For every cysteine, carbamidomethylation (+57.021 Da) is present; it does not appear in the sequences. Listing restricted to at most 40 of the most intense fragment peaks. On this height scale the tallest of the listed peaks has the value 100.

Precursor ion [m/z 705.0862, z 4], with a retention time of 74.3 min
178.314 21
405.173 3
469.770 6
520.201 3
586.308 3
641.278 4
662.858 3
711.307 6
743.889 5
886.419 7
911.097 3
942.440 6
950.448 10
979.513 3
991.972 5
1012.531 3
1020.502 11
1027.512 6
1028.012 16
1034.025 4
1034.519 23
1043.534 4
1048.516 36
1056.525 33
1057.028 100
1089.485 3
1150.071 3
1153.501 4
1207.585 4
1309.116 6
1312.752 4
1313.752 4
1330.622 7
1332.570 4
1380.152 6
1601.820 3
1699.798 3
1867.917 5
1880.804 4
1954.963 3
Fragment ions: 1057.028 y18-NH3^2+, 1330.622 c24^2+, 469.770 z8^2+, 743.889 z12^2+, 1207.585 z21^2+, 1332.570 c13, 1880.804 c17, 1153.501 c21^2+, 520.201 c5, 405.173 c4, 1150.071 z20^2+
Peptide: ANDSDQGANAEIEYTFHQAPEVVRR
Reliability: fairly high
Competing matches: none
Mass error: +1.5 ppm; Source protein: Protocadherin-1 (PCDH1, Q08174); Residues: 304-328; Taxon: Homo sapiens; Observed mass: 2816.316 Da; Order not fixed by the main ion series: A1-S4, Q6-E13, Y14-H17, Q18-E21, V22-R24

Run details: Species sampled: Homo sapiens. Sample conditions: method: Orbitrap Fusion Lumos, trypsin digest, EThcD. Digestion was done with trypsin. The method of fragmentation was EThcD.